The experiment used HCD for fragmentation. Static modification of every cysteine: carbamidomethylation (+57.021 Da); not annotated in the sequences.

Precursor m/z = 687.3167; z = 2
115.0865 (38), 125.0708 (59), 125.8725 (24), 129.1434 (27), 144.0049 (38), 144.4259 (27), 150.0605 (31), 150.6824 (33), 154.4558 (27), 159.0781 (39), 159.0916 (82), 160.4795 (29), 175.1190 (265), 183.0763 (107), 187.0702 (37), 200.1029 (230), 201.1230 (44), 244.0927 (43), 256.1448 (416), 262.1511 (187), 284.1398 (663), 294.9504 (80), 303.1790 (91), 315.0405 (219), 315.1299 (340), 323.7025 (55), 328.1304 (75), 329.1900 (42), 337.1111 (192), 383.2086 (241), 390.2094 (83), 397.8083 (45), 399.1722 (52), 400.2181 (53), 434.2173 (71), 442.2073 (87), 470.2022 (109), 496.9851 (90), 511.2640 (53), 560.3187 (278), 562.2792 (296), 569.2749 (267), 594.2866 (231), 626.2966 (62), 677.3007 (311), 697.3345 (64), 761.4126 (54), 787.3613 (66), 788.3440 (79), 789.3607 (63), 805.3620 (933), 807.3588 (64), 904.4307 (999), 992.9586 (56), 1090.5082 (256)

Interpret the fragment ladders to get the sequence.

The neutral mass of the precursor (m/z 687.3167, 2+) is 1372.619 Da.

y series, reading in from the C-terminus, initial value water plus a proton (19.018):
y1 175.1190: +156.1012 = R
y2 303.1790: +128.0600 = Q
y3 434.2173: +131.0383 = M
y4 562.2792: +128.0619 = Q
y5 677.3007: +115.0215 = D
y6 805.3620: +128.0613 = Q
y7 904.4307: +99.0687 = V
y8 1090.5082: +186.0775 = W
What is left from the last y ion to MH+: 283.12 = a mass that would fit P + W

b series, read from the N-terminus, beginning at a proton (1.007):
b? 187.0702: +186.0629 = a mass that would fit W, or A + D, or E + G
b? 470.2022: +283.1320 = a mass that would fit P + W
b? 569.2749: +99.0727 = V
b? 697.3345: +128.0596 = Q

Joining the ladders at b 187.0702 and y 1090.5082: 97.06 = P

Putting the steps together: <186.0629>PWVQDQMQR. This is not a full sequence.

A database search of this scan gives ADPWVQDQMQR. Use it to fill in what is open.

186.0629 Da is AD, whose residues add up to 186.064.
Its calculated mass is 1372.619 Da, and the precursor gives 1372.619.

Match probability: 99%
Peak assignments:
mz,ion
159.0781,a2
159.0916,imm. W
175.1190,y1
187.0702,b2
244.0927,int(QD)
256.1448,int(PW-CO)
284.1398,int(PW)
303.1790,y2
383.2086,int(PWV)
434.2173,y3
442.2073,a4
470.2022,b4
511.2640,int(PWVQ)
562.2792,y4
569.2749,b5
594.2866,y9++
626.2966,int(PWVQD)
677.3007,y5
697.3345,b6
787.3613,y6-H2O
788.3440,y6-NH3
805.3620,y6
904.4307,y7
1090.5082,y8